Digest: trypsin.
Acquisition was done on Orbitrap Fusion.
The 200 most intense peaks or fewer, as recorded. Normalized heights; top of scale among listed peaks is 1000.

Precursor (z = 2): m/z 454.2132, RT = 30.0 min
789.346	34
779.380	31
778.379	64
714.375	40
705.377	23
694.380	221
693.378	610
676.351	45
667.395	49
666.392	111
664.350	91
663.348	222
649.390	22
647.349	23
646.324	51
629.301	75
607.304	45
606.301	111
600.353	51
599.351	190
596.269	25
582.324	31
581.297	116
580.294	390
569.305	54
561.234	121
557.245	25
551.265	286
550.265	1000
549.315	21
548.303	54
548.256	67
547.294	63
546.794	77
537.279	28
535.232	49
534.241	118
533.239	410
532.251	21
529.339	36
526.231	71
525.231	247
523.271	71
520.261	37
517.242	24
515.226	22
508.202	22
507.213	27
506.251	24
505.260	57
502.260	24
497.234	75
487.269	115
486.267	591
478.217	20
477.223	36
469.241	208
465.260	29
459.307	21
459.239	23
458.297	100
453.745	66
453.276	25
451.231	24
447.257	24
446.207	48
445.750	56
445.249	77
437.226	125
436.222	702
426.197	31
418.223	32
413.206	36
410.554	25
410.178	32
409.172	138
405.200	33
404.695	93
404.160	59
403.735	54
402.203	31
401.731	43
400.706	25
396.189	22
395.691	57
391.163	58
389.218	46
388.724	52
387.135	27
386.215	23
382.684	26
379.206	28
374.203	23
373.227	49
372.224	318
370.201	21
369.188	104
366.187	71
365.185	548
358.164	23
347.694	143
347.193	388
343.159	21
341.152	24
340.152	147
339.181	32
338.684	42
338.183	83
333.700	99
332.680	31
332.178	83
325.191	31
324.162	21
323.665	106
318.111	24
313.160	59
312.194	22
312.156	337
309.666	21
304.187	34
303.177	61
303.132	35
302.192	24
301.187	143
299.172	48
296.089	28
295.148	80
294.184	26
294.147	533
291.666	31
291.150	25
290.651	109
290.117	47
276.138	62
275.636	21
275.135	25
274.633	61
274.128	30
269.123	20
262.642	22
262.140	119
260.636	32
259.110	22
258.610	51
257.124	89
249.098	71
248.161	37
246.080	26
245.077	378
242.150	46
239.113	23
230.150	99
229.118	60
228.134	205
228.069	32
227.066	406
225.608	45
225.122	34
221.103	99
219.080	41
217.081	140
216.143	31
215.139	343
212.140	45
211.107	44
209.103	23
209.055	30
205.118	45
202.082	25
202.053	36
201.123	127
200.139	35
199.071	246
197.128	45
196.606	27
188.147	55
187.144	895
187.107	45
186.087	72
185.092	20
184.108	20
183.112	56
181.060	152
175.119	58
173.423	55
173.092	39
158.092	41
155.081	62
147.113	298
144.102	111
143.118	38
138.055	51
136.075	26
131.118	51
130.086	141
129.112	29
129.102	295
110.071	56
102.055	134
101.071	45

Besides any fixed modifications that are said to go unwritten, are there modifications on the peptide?
Yes, modified as follows: oxidation on M7.

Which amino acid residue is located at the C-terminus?
K (lysine).

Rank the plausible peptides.
1) EDINAAM[Oxidation]K: 0.99

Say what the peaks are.
147.113 y1+ +K; 294.147 y2+ +M[Oxidation]; 365.185 y3+ +A; 436.222 y4+ +A; 550.265 y5+ +N; 663.348 y6+ +I; 332.178 y6++; 778.379 y7+ +D; 245.077 b2+ +ED; 358.164 b3+ +I; 129.102 y1-H2O+; 130.086 y1-NH3+; 230.150 y2-CH4SO+; 276.138 y2-H2O+; 301.187 y3-CH4SO+; 372.224 y4-CH4SO+; 486.267 y5-CH4SO+; 533.239 y5-NH3+; 599.351 y6-CH4SO+; 646.324 y6-NH3+; 323.665 y6-NH3++; 714.375 y7-CH4SO+; 227.066 b2-H2O+; 340.152 b3-H2O+; 525.231 b5-H2O+; 596.269 b6-H2O+; 102.055 a1+; 217.081 a2+; 257.124 internal NAA; 290.117 internal AAM[Oxidation]; 299.172 internal INA; 343.159 internal DIN; 404.160 internal NAAM[Oxidation]; 228.069 b2-H2O+ 13C; 246.080 b2+ 13C; 295.148 y2+ 13C; 302.192 y3-CH4SO+ 13C; 332.680 y6++ 13C; 341.152 b3-H2O+ 13C; 366.187 y3+ 13C; 373.227 y4-CH4SO+ 13C; 437.226 y4+ 13C; 487.269 y5-CH4SO+ 13C; 526.231 b5-H2O+ 13C; 534.241 y5-NH3+ 13C; 551.265 y5+ 13C; 600.353 y6-CH4SO+ 13C; 664.350 y6+ 13C; 779.380 y7+ 13C

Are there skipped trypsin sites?
None were missed.

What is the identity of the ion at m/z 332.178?
The peak at m/z 332.178 comes from y6++, that is, the last 6 residues (INAAMK), charge 2+.

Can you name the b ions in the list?
b2 and b3.